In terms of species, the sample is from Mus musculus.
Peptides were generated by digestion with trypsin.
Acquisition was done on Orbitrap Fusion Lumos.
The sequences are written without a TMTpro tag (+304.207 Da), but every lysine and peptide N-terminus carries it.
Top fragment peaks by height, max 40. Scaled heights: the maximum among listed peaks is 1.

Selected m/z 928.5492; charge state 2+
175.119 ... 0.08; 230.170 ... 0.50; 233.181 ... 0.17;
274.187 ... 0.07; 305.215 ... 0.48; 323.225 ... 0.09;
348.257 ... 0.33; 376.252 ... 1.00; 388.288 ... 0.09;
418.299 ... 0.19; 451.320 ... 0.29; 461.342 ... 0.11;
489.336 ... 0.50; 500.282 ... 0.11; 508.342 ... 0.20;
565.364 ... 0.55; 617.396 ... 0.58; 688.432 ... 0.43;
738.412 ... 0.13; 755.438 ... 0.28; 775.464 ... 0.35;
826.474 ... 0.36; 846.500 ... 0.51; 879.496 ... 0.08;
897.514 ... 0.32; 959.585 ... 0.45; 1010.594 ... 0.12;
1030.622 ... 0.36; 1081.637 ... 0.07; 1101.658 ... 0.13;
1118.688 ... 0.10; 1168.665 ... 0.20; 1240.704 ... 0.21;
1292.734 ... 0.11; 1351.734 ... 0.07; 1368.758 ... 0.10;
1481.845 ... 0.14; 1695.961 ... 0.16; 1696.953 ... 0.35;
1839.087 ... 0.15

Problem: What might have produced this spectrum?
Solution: ALQASALAAW[Trp->Kynurenin]GGK
Posterior probability: 90%

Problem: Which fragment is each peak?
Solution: 451.320 = y1+, 508.342 = y2+, 565.364 = y3+, 755.438 = y4+, 826.474 = y5+, 897.514 = y6+, 1010.594 = y7+, 1081.637 = y8+, 1168.665 = y9+, 376.252 = b1+, 489.336 = b2+, 617.396 = b3+, 688.432 = b4+, 775.464 = b5+, 846.500 = b6+, 959.585 = b7+, 1030.622 = b8+, 1101.658 = b9+, 738.412 = y4-NH3+, 348.257 = a1+, 461.342 = a2+, 305.215 = intact tag